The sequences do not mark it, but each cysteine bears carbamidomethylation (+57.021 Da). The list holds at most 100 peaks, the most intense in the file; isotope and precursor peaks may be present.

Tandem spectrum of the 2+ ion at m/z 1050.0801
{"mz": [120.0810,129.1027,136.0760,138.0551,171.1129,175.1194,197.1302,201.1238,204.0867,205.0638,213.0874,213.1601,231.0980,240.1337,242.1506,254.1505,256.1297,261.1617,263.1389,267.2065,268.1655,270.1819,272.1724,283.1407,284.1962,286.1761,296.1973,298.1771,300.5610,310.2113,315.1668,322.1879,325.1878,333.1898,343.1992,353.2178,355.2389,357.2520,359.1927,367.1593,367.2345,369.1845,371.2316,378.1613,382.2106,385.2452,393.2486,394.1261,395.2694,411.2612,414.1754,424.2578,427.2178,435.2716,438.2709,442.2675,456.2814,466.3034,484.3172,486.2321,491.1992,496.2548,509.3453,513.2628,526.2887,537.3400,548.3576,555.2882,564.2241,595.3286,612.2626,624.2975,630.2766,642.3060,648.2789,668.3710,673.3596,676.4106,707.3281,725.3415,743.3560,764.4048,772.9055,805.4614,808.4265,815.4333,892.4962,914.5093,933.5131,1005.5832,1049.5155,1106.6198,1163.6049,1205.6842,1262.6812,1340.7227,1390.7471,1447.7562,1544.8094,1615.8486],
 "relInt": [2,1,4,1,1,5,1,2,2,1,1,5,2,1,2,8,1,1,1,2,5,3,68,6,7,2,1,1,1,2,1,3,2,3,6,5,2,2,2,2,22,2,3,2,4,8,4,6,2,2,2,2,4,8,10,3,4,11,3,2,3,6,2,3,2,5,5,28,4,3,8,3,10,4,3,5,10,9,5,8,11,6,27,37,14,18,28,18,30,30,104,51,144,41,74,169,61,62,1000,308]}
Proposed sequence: VLATVAPGQVTEEQQLLFR
Probability correct: 0.90
Modified residues: none
Elemental formula: C94H155N25O29
Calculated monoisotopic mass: 2098.1423 Da
Precursor mass error: +1.6 ppm
Share of listed intensity explained: 70%
Cleavages seen: 15 of 18
Species: Toxoplasma gondii
Neutral mass: 2098.146 Da
Peak identities: 175.1194 y1 +R, 322.1879 y2 +F, 435.2716 y3 +L, 548.3576 y4 +L, 676.4106 y5 +Q, 933.5131 y7 +EQ, 1163.6049 y9 +TE, 1262.6812 y10 +V, 1390.7471 y11 +Q, 1447.7562 y12 +G, 1544.8094 y13 +P, 772.9055 y13 2+, 1615.8486 y14 +A, 808.4265 y14 2+, 213.1601 b2 +VL, 284.1962 b3 +A, 385.2452 b4 +T, 484.3172 b5 +V, 764.4048 y13-NH3 2+, 367.2345 b4-H2O, 466.3034 b5-H2O, 537.3400 b6-H2O, 357.2520 a4, 171.1129 internal VA, 201.1238 internal TV, 213.0874 internal TE-H2O, 231.0980 internal TE, 242.1506 internal QL, 261.1617 internal LF, 268.1655 internal VAP, 283.1407 internal PGQ, 286.1761 internal LAT, 325.1878 internal VAPG, 343.1992 internal ATVA, 382.2106 internal PGQV, 120.0810 immonium F

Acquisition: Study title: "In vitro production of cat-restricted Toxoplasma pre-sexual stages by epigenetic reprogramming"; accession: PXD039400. Species in the dataset: Homo sapiens and Toxoplasma gondii RH. Sample details: strain: RH AP2XII-1 mAID / AP2XI-2 mAID; material: infected human foreskin fibroblast cells; genotype: AP2XII-1 and AP2XI-2 conditional double knockdown (auxin-inducible degron); treatment: indole-3-acetic acid (AP2 depletion); time: 48 h; medium: DMEM with 10% fetal bovine serum. The proteins were cleaved with trypsin. The instrument was Q Exactive HF.